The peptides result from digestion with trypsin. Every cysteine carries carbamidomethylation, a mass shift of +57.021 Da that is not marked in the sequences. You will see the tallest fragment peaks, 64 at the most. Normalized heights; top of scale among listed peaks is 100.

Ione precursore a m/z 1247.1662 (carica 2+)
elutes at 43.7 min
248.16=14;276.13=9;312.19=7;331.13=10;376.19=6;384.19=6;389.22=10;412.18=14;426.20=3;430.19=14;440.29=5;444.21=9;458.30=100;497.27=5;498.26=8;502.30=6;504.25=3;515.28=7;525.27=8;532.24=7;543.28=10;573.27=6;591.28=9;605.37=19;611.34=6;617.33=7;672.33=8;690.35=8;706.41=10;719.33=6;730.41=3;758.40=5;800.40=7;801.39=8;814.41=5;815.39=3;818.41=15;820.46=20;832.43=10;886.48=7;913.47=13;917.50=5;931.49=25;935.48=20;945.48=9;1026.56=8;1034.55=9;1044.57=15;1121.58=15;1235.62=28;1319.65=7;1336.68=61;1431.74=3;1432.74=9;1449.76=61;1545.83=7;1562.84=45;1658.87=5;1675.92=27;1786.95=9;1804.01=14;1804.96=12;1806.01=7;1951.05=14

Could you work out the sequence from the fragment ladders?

The neutral mass of the precursor (m/z 1247.1662, 2+) is 2492.318 Da.

y series | from C-terminus | start H2O + H+ (19.018):
y2 248.16: +229.14 = possibly K + T
y4 458.30: +210.14 = possibly L/I + P
y5 605.37: +147.07 = F
y6 706.41: +101.04 = T
y7 820.46: +114.05 = N
y8 935.48: +115.02 = D
y9 1034.55: +99.07 = V
y10 1121.58: +87.03 = S
y11 1235.62: +114.04 = N
y12 1336.68: +101.06 = T
y13 1449.76: +113.08 = L/I
y14 1562.84: +113.08 = L/I
y15 1675.92: +113.08 = L/I
y17 1951.05: +275.13 = possibly F + Q, or K + M(+15.99)
Remainder from the last y ion to MH+: 542.28 = an unresolved gap

b series, N-terminal end first, starting from the mass of a proton (1.007):
b 430.19: +429.18 = an unresolved gap
b 543.28: +113.09 = L/I
b 690.35: +147.07 = F
b 818.41: +128.06 = Q
b 931.49: +113.08 = L/I
b 1044.57: +113.08 = L/I

So far the sequence reads <gap 429.18>LFQLLLTNSVDNTF<gap 210.14><gap 229.14>, with masses in place of the unread parts. Mass does not tell L from I, so L stands for either.

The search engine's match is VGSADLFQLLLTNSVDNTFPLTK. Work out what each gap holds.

VGSAD weighs 429.186, for the gap of 429.18.
PL weighs 210.137, for the gap of 210.14.
TK weighs 229.143, for the gap of 229.14.
Peptide mass: 2492.316 Da (calculated).

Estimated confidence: 99%
Ions assigned:
248.16  y2
276.13  FQ internal
312.19  PLT internal
331.13  DNT internal
376.19  DLF internal
389.22  LFQ internal
412.18  b5-H2O
430.19  b5
440.29  y4-H2O
458.30  y4
502.30  LFQL internal
504.25  DLFQ internal
515.28  a6
525.27  b6-H2O
543.28  b6
605.37  y5
672.33  b7-H2O
690.35  b7
706.41  y6
800.40  b8-H2O
818.41  b8
820.46  y7
913.47  b9-H2O
931.49  b9
935.48  y8
1026.56  b10-H2O
1034.55  y9
1044.57  b10
1121.58  y10
1235.62  y11
1319.65  y12-NH3
1336.68  y12
1431.74  y13-H2O
1432.74  y13-NH3
1449.76  y13
1545.83  y14-NH3
1562.84  y14
1675.92  y15
1786.95  y16-NH3
1951.05  y17